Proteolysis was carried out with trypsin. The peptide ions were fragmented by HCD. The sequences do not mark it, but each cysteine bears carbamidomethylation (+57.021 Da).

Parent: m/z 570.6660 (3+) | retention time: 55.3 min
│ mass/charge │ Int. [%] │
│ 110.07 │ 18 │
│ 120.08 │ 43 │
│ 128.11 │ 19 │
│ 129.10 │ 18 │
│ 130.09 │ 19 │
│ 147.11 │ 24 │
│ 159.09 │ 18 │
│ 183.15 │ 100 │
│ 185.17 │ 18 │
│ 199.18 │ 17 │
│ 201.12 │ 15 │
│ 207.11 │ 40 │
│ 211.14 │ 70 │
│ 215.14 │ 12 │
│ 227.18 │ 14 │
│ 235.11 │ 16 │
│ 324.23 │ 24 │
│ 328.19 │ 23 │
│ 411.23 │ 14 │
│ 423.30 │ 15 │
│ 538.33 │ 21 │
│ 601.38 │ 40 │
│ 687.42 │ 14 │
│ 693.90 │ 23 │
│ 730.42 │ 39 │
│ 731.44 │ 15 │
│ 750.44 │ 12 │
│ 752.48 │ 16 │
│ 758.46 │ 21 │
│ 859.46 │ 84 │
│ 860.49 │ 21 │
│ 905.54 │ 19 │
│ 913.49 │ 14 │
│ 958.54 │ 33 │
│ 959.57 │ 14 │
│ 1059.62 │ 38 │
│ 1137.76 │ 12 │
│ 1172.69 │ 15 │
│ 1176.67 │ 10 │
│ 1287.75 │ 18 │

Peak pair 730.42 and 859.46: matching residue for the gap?
The gap comes to 129.04. The residue that fits is glutamate (E), residue mass 129.04.

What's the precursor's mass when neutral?
First m/z − 1.00728, then × 3: 1708.976 Da.

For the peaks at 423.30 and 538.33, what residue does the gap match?
Spacing 115.03 -> aspartate (D), residue mass 115.03.

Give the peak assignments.
* 147.11 = y1 +K
* 601.38 = y5
* 730.42 = y6 +E
* 859.46 = y7 +E
* 958.54 = y8 +V
* 1172.69 = y10 +LT
* 693.90 = y12(2+) +VD
* 750.44 = y13(2+) +L
* 211.14 = b2 +PL
* 324.23 = b3 +L
* 423.30 = b4 +V
* 538.33 = b5 +D
* 752.48 = b7 +LT
* 129.10 = y1-18
* 130.09 = y1-17
* 183.15 = a2
* 199.18 = LL-28 internal
* 201.12 = TV internal
* 215.14 = LT internal
* 227.18 = LL internal
* 328.19 = LVD internal

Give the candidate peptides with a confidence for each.
PLLVDLTVEEGQRLK, 0.99

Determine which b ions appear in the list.
b2, b3, b4, b5 and b7.

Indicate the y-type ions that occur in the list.
y1, y5, y6, y7, y8, y10, y12 and y13.

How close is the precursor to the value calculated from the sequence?
The error is +2.2 ppm relative to the theoretical m/z of 570.6647.